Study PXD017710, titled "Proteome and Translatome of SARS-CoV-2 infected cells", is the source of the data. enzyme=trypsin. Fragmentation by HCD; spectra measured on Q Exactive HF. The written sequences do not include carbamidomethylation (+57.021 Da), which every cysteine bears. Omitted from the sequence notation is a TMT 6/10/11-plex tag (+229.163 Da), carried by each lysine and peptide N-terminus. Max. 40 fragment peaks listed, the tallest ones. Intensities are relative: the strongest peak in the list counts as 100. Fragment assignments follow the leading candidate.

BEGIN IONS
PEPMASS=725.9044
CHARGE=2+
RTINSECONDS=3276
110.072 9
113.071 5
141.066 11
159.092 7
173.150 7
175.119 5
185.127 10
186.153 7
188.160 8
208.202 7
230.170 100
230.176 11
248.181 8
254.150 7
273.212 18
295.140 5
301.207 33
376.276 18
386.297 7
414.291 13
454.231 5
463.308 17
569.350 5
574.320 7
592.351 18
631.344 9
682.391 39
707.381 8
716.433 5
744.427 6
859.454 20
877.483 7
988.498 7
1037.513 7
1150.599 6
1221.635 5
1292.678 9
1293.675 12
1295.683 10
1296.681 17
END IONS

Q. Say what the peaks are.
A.
- 376.276: y_1
- 463.308: y_2
- 592.351: y_3
- 707.381: y_4
- 877.483: y_6
- 1037.513: y_7
- 1150.599: y_8
- 301.207: b_1
- 414.291: b_2
- 574.320: b_3
- 631.344: b_4
- 744.427: b_5
- 859.454: b_6
- 988.498: b_7
- 273.212: a_1
- 386.297: a_2
- 716.433: a_5
- 230.170: intact tag

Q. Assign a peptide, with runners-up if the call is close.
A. ALCGLDESK
Confidence: confident

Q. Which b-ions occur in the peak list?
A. b1, b2, b3, b4, b5, b6 and b7.

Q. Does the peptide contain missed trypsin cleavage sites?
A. No.

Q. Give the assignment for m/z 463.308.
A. The identity of the m/z 463.308 peak is y_2: the last 2 residues (SK), charge 1+.